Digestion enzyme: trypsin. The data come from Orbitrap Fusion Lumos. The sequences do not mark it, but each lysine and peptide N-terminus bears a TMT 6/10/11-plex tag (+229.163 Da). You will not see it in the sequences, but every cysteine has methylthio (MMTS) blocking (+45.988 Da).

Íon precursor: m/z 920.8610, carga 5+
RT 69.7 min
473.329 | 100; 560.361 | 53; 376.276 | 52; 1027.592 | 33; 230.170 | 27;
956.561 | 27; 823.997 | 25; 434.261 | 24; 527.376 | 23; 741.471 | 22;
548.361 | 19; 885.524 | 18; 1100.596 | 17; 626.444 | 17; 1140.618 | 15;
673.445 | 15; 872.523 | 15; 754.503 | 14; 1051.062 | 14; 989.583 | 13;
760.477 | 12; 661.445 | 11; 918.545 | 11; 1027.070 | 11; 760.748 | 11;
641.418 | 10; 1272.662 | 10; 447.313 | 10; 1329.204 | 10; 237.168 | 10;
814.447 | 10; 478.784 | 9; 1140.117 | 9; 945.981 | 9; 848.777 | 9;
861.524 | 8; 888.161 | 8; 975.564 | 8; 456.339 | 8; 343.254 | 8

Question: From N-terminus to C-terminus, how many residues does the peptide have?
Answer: 40 amino acid residues.

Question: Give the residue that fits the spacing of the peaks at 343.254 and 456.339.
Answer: For a gap of 113.085, the match is leucine or isoleucine (L/I), with residue mass 113.084.

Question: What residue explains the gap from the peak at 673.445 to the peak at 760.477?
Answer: The distance between the peaks is 87.032, which fits the residue mass of serine (S), 87.032.

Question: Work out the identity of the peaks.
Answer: {"y1": 376.276, "y2": 473.329, "y2(2+)": 237.168, "y3": 560.361, "y4": 673.445, "y5": 760.477, "y6": 861.524, "y7": 918.545, "y8": 989.583, "y15(2+)": 814.447, "b1": 343.254, "b2": 456.339, "b3": 527.376, "b4": 626.444, "b5": 741.471, "b7": 885.524, "b8": 956.561, "b9": 1027.592, "b18(2+)": 1051.062, "b19(2+)": 1100.596, "b22(2+)": 1272.662, "b23(2+)": 1329.204, "intact tag": 230.170}

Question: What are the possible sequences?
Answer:
#1 LLAVDSGAAPSDDKGSSAVTNELCS[+79.9663]PPGSSNVAGTSLSPK (90%)

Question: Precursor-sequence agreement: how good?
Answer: A theoretical m/z of 920.8612 puts the error at -0.2 ppm.

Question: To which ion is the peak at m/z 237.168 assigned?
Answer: m/z 237.168 represents y2(2+), namely the last 2 residues (PK), charge 2+.

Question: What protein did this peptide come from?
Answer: Nascent polypeptide-associated complex subunit alpha, muscle-specific form (Naca, P70670), residues 331 to 370.

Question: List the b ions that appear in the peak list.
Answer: b1, b2, b3, b4, b5, b7, b8, b9, b18, b19, b22 and b23.